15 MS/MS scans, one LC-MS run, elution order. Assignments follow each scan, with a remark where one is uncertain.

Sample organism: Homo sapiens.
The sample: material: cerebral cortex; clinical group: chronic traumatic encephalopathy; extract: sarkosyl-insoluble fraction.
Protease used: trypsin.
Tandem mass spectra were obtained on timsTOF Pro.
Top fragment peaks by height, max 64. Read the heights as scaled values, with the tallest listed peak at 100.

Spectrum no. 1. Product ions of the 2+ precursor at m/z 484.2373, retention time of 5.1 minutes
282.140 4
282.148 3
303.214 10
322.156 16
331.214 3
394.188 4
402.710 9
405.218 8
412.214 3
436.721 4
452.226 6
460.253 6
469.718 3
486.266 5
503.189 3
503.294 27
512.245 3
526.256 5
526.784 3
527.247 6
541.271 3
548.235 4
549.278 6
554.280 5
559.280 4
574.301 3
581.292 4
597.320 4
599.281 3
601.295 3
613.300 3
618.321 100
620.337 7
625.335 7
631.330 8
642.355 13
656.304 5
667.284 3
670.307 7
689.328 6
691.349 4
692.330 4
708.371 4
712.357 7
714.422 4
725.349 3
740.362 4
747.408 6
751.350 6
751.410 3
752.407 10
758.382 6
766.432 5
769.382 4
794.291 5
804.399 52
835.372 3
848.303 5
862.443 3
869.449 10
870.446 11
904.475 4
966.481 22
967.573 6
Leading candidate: YWDAEKR
Match confidence: fair
Peak annotations: y2 303.214, a2 322.156, y6-NH3 2+ 394.188, y4-NH3 486.266, y4 503.294, y5-NH3 601.295, y5 618.321, y6 804.399

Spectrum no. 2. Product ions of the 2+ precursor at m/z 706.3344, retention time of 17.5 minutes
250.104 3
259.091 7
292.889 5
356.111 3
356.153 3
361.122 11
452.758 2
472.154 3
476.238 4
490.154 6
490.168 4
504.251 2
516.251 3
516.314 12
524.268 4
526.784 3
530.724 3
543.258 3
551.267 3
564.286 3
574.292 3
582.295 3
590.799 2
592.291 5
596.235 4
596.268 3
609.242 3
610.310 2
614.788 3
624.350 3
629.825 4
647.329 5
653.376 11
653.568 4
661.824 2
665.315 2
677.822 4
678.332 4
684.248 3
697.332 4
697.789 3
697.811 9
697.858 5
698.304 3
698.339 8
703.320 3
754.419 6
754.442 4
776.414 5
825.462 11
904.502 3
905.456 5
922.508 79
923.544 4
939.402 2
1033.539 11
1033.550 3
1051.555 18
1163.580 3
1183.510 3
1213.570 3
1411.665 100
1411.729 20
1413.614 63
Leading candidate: GC[+71.0371]EESSVM[+15.9949]ELLK
Match confidence: tentative
Peak annotations: b3 361.122, y8-H2O 2+ 452.758, b4-H2O 472.154, b4 490.154, y10-NH3 2+ 582.295, y10 2+ 590.799, y11 2+ 677.822, parent-H2O 2+ 697.332, parent-NH3 2+ 697.811, y8-H2O 904.502, y8-NH3 905.456, y8 922.508, y9-H2O 1033.539, y9 1051.555, y10-NH3 1163.580, parent 1411.665

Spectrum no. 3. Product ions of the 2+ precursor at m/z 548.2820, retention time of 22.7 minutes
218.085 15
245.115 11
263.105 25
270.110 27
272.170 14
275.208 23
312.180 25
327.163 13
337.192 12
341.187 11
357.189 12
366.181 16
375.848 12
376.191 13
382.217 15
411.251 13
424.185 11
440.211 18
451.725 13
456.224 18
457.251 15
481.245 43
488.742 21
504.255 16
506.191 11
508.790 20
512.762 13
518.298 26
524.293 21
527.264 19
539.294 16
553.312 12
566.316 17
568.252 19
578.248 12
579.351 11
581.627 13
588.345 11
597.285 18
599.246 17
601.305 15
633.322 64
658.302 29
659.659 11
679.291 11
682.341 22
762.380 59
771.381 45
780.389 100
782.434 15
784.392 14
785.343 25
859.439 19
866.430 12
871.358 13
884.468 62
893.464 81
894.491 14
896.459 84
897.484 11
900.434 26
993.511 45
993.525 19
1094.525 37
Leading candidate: AMLFDENKK
Match confidence: good
Peak annotations: y2 275.208, int. FDEN 506.191, y8 2+ 512.762, y4 518.298, y5 633.322, y6-H2O 762.380, y6 780.389

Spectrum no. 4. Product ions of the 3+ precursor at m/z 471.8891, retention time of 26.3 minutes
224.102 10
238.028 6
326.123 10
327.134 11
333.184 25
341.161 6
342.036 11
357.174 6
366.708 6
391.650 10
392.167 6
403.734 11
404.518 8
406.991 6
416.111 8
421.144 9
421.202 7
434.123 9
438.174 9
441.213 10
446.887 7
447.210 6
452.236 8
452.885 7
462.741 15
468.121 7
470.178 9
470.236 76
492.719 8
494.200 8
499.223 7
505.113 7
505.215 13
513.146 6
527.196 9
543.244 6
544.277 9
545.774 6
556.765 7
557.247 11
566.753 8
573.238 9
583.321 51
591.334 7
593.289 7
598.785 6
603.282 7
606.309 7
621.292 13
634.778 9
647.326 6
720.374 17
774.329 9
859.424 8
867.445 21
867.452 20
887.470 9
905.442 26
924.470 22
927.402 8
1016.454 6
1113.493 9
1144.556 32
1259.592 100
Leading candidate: no reliable match

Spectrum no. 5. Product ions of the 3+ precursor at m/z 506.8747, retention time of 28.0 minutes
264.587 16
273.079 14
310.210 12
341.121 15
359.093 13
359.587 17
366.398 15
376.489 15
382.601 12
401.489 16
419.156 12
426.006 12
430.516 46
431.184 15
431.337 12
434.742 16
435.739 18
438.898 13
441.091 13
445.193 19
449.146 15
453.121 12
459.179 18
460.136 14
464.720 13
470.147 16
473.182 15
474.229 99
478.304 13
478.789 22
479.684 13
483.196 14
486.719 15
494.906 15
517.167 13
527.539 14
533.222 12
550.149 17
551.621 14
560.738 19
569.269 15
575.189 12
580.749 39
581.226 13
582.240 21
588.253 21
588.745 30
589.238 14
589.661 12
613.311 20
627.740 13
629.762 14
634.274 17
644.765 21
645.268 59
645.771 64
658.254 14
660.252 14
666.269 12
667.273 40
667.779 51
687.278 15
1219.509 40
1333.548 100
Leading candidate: unassigned

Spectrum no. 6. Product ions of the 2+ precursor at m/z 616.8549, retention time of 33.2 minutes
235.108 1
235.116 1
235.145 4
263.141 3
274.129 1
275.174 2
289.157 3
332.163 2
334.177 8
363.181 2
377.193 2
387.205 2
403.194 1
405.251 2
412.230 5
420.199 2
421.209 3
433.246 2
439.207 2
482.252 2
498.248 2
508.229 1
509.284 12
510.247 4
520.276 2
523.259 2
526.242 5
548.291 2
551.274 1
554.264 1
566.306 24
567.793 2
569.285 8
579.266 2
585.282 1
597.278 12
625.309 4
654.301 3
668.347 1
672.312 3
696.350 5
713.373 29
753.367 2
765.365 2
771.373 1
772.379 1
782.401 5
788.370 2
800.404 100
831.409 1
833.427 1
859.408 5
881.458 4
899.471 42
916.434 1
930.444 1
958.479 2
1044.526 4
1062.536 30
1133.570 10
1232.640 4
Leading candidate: no confident match

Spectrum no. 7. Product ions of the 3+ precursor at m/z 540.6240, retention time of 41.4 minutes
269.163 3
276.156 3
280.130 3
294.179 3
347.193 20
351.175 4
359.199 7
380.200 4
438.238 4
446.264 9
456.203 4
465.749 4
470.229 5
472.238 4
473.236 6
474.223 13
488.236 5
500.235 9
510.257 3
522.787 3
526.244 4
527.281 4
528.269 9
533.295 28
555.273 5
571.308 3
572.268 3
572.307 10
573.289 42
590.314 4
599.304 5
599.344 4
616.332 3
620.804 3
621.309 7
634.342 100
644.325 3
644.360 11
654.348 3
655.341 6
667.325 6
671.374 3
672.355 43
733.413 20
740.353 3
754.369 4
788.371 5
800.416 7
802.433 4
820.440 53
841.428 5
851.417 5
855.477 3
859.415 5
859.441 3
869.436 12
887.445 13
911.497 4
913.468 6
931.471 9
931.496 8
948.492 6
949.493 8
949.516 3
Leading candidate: unidentified

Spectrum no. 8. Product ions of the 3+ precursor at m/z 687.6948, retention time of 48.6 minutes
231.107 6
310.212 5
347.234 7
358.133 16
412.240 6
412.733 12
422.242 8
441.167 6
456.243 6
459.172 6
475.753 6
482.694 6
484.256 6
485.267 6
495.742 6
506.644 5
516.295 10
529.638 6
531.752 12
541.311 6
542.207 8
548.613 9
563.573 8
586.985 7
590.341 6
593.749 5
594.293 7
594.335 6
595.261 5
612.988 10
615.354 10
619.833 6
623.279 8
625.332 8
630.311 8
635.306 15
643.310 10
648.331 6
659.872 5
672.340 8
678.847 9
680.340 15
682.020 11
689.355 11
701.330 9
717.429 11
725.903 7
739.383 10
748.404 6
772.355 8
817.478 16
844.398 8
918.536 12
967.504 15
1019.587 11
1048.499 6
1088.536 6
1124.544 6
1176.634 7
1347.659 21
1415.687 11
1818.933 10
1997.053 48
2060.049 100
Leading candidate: not identified

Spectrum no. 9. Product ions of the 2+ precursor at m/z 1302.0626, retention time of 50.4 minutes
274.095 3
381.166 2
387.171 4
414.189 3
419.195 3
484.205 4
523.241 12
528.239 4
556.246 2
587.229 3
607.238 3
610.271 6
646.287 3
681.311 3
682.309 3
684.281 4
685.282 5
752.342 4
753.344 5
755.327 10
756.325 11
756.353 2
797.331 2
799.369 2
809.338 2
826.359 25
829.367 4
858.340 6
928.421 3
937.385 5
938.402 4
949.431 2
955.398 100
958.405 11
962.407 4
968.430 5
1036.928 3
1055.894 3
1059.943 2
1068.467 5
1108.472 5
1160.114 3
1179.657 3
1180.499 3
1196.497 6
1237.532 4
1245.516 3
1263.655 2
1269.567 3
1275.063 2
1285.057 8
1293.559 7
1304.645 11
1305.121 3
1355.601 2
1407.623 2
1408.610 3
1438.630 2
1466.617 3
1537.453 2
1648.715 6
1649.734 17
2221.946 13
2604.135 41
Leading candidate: unknown

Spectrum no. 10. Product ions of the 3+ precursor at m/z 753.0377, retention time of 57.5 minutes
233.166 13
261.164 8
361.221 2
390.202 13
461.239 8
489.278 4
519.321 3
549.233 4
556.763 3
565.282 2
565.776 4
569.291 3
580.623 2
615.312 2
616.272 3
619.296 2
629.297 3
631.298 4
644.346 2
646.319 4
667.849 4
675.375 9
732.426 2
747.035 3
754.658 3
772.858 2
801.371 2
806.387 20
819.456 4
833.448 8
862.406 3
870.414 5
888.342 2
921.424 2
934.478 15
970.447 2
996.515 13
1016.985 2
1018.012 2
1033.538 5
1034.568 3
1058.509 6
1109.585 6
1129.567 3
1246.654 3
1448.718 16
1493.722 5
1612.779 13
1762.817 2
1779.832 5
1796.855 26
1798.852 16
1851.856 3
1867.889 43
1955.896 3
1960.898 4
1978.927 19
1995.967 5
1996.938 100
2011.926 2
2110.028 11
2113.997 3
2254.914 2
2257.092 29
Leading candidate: no reliable match

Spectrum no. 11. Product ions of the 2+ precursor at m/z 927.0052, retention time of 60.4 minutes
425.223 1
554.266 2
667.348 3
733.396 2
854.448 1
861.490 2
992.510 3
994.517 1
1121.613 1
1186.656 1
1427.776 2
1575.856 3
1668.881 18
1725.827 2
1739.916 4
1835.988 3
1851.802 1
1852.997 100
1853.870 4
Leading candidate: no reliable match

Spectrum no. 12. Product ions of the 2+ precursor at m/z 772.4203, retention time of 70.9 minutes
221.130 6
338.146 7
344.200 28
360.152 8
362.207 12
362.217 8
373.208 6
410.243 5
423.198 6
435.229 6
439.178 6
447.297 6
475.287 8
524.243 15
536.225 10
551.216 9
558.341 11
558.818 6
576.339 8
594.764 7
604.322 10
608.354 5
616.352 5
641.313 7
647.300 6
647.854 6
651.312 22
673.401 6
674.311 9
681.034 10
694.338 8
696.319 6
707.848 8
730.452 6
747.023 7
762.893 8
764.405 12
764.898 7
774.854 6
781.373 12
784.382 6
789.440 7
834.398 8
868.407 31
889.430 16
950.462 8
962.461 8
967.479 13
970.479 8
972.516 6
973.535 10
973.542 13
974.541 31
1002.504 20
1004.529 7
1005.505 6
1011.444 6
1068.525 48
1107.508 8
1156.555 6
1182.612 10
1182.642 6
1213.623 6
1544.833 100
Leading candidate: no peptide assigned

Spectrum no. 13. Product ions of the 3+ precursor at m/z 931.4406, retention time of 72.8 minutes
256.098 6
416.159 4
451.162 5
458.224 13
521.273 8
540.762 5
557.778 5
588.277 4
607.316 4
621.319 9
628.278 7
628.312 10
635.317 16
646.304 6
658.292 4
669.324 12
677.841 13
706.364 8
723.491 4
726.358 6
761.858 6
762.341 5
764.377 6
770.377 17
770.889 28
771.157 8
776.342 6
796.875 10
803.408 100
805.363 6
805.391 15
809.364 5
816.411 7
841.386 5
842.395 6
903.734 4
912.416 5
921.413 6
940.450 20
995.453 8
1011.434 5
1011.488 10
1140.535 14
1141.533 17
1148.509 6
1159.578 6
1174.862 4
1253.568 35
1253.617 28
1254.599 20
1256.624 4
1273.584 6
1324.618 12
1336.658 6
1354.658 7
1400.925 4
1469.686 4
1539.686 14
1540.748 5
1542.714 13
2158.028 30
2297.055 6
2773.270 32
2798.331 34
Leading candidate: no reliable match

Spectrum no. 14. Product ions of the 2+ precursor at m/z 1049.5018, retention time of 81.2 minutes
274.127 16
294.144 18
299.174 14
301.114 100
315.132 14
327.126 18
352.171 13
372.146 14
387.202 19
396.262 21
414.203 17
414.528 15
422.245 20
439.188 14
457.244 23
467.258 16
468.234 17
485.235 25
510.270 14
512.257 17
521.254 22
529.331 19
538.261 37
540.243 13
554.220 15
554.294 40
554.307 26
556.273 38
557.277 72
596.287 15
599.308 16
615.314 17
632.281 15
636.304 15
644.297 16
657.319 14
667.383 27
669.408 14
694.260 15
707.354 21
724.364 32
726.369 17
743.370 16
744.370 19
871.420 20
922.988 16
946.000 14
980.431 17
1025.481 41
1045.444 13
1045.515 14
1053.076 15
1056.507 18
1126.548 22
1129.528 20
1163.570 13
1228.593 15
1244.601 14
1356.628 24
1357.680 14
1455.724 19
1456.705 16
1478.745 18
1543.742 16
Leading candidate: no peptide assigned

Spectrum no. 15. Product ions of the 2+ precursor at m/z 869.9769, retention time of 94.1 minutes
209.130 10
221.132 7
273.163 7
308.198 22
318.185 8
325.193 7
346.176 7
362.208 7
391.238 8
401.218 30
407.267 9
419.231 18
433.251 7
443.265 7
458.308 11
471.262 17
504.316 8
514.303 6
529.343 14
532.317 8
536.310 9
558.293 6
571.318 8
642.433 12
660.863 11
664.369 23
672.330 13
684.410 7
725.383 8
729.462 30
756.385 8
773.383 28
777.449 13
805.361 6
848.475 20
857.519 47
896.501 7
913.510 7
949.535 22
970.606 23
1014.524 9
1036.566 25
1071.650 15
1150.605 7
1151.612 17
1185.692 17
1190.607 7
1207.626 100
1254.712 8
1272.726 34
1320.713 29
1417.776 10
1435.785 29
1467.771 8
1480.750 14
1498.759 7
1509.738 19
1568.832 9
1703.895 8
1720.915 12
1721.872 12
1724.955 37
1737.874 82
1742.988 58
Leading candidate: no peptide assigned